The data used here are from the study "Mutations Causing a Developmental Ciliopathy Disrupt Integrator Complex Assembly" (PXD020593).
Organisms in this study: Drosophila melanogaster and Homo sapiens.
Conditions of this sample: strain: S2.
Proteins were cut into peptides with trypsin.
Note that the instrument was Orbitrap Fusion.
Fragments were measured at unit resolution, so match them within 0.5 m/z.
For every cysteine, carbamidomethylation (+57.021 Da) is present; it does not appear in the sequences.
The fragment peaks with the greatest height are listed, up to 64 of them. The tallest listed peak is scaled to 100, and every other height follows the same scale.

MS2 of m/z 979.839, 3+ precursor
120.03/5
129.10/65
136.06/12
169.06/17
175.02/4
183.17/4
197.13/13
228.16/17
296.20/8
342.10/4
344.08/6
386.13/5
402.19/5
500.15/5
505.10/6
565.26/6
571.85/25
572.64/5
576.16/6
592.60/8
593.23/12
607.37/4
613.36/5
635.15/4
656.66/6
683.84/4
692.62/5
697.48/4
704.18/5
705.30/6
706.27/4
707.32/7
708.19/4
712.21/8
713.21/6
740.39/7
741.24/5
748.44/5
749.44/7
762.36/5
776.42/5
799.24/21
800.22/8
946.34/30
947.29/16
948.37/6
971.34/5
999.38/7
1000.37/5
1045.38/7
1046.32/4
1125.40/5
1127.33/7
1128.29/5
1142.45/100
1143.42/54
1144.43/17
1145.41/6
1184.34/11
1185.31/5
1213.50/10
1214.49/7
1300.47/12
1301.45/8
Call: VKPPFYAMYEQGLISAPVFSFYLNR
Match probability: 0.99
Also possible: none in contention
PTMs: none; Elemental formula: C142H205N31O35S; Calculated mass: 2936.4935 Da; Intensity explained: 53%; Cleavages seen: 11 of 24; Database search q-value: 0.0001; From protein: Cathepsin D (cathD, Q7K485); Position in protein: 194-218; Residues whose order the peaks leave open: V1-K2, P3-L13, Y22-N24
Fragment matches: 1142.45 = y9; 1143.42 = y9+i; 946.34 = y7; 571.85 = y9^2; 799.24 = y6; 228.16 = b2; 947.29 = y7+i; 136.06 = Imm-Y; 1300.47 = y11; 1213.50 = y10; 712.21 = y5; 1301.45 = y11+i; 800.22 = y6+i; 1045.38 = y8; 707.32 = y12^2; 1214.49 = y10+i; 565.26 = y4; 1125.40 = y9-NH3; 120.03 = Imm-F; 607.37 = y10^2; 175.02 = y1; 1046.32 = y8+i